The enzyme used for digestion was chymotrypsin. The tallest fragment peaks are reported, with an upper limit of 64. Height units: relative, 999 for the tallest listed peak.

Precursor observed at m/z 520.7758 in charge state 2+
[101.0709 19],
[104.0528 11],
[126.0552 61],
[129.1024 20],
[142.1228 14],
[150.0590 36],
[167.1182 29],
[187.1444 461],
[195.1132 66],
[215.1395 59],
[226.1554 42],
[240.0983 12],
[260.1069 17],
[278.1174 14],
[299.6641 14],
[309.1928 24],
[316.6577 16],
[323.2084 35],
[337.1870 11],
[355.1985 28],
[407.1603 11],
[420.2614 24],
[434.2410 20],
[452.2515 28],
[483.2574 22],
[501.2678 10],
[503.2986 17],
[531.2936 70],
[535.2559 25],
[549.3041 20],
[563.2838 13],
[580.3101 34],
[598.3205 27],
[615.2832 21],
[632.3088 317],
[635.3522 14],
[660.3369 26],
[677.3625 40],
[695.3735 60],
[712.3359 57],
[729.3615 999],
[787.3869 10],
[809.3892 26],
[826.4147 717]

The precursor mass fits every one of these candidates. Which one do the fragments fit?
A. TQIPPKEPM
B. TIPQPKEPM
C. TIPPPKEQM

Result: C, TIPPPKEQM. Tally of matched b and y ions: 1 for A, 4 for B and 9 for C.

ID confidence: 0.99
Fragment annotation: y1 150.0590 | y2 278.1174 | y3 407.1603 | y4 535.2559 | y5 632.3088 | y5^2 316.6577 | y6 729.3615 | y7 826.4147 | b2 215.1395 | y2-H2O 260.1069 | y5-NH3 615.2832 | y6-NH3 712.3359 | y7-NH3 809.3892 | a2 187.1444 | PP-CO internal 167.1182 | PP internal 195.1132 | PK internal 226.1554 | PPK internal 323.2084 | PKE-H2O internal 337.1870 | PKE internal 355.1985 | PPPK internal 420.2614 | PPKE internal 452.2515 | PKEQ internal 483.2574 | PPPKE internal 549.3041 | PPKEQ internal 580.3101 | PPPKEQ internal 677.3625 | imm Q 101.0709 | imm M 104.0528